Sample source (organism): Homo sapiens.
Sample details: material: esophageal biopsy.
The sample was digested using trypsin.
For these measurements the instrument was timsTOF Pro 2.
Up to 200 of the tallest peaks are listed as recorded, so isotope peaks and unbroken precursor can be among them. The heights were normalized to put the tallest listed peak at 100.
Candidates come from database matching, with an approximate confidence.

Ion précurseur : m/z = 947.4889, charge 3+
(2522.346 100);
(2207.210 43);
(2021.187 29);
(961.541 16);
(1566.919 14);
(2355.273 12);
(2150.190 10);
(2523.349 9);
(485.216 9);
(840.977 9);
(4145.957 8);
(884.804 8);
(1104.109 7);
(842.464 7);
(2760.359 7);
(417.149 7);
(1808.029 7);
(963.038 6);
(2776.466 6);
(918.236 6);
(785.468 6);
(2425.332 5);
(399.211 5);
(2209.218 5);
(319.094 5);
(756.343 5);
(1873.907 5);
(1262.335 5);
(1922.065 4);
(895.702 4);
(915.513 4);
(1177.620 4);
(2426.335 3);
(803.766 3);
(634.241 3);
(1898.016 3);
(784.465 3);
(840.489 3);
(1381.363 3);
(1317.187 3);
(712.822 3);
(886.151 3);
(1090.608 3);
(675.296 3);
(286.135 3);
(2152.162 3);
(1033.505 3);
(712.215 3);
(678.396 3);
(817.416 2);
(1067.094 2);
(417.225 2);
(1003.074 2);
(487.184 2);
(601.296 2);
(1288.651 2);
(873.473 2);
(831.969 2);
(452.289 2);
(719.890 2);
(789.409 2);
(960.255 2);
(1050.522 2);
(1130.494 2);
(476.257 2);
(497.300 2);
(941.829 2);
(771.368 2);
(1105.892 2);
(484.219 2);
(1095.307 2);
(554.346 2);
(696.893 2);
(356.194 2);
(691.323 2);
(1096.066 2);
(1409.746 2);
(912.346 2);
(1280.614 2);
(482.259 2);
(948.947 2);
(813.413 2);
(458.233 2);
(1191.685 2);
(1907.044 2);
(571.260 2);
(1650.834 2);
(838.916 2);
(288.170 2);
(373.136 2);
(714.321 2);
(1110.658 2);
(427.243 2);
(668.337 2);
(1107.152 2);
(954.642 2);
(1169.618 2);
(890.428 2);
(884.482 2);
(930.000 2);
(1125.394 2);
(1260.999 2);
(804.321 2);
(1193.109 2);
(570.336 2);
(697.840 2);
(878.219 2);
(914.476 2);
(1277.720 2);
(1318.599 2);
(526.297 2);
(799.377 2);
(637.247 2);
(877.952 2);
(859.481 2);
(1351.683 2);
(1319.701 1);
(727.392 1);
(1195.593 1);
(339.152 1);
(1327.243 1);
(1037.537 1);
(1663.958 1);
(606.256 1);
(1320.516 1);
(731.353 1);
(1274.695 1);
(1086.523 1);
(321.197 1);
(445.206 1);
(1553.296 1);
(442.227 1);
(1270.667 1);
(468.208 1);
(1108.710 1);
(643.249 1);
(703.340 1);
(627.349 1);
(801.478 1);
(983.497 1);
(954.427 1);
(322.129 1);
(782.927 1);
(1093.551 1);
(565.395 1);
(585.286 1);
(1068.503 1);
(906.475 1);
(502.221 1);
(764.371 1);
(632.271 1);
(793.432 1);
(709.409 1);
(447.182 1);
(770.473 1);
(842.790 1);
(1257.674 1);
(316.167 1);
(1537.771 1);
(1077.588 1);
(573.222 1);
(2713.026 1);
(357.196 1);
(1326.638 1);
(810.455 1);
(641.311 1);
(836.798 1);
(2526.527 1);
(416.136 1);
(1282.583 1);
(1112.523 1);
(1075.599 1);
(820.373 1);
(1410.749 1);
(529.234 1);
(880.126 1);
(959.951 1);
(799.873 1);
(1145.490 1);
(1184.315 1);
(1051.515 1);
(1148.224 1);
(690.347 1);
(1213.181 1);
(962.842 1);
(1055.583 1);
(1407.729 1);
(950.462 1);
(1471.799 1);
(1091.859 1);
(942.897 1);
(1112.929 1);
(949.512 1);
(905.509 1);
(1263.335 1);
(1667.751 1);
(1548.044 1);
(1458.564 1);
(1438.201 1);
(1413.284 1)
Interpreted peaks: [(316.167, "PAF internal"), (319.094, "b_2"), (356.194, "NQL internal"), (357.196, "NQL internal isotope"), (427.243, "VNGR internal"), (445.206, "EPAF internal"), (487.184, "b_4"), (497.300, "y_9++"), (570.336, "y_5"), (601.296, "PAFGEV internal"), (831.969, "y_16-NH3++"), (840.489, "y_16++"), (941.829, "precursor-NH3+++"), (961.541, "y_18++"), (1067.094, "y_20-NH3++"), (1075.599, "y_20++"), (1090.608, "y_10-NH3"), (1104.109, "y_21++"), (1177.620, "y_22++"), (1213.181, "y_23++"), (1317.187, "y_25-H2O++"), (1808.029, "y_17"), (1922.065, "y_18"), (2150.190, "y_20"), (2207.210, "y_21"), (2425.332, "y_23"), (2426.335, "y_23 isotope"), (2522.346, "y_24"), (2523.349, "y_24 isotope")]
Top hit: (+42.01)-M(+15.99)EPAFGEVNQLGGVFVNGRPLPNAIR
Match confidence: 90%
Competing matches: none
Modifications: acetylation on the N-terminus and oxidation on M1
Error: +0.3 ppm
Intensity explained: 39%
Bond coverage: 10 of 25
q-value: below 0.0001
Species: Homo sapiens
Residues whose order the peaks leave open: M1-E2, E7-V8, L11-N17, G18-L21, P22-R26